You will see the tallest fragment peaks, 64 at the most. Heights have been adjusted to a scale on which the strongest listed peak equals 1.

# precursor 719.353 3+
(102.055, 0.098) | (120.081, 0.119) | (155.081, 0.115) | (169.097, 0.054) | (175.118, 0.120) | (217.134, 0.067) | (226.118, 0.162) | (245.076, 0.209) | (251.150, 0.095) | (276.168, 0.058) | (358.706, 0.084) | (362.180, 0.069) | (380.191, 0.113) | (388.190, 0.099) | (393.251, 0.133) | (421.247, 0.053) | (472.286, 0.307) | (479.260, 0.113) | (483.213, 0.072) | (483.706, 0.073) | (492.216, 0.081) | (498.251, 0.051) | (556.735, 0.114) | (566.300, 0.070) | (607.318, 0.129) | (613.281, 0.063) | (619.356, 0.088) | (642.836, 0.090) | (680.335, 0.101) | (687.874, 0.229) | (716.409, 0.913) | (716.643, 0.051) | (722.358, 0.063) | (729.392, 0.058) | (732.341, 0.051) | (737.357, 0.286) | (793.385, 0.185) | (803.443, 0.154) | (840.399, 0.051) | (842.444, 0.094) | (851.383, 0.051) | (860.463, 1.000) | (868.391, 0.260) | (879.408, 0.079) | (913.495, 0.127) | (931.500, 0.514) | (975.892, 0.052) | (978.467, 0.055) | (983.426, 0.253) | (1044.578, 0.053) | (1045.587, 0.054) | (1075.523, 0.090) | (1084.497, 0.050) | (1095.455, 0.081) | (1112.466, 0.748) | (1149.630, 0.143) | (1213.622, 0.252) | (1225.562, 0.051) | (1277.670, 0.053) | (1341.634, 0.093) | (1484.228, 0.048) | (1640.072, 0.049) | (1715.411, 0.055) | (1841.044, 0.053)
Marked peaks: 860.463 y8, 716.409 y6, 1112.466 b10, 931.500 y9, 472.286 y4, 737.357 b7, 868.391 b8, 983.426 b9, 245.076 DE internal, 803.443 y7, 913.495 y9-H2O, 175.118 y1, 120.081 imm F, 556.735 b10²⁺, 380.191 b3, 479.260 b4, 680.335 b6, 102.055 imm E, 251.150 b2, 842.444 y8-H2O, 619.356 y5, 358.706 y6²⁺, 492.216 b9²⁺, 1095.455 b10-NH3, 483.706 b9-NH3²⁺, 483.213 b9-H2O²⁺, 566.300 b5, 362.180 b3-H2O, 613.281 b11²⁺, 276.168 y2, 1045.587 y10 M+1, 1044.578 y10, 851.383 b8-NH3, 1225.562 b11, 840.399 a8
Best hit: HLEVSNGMDELAGSPFPVTR (near certain)
Calculated monoisotopic mass: 2155.0368 Da
Intensity explained: 72%
Residues whose order the peaks leave open: H1-L2, P17-V18

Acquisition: Experimental condition: run type: standard. MS/MS fragmentation: HCD. No biological sample was used; the peptides were synthesised.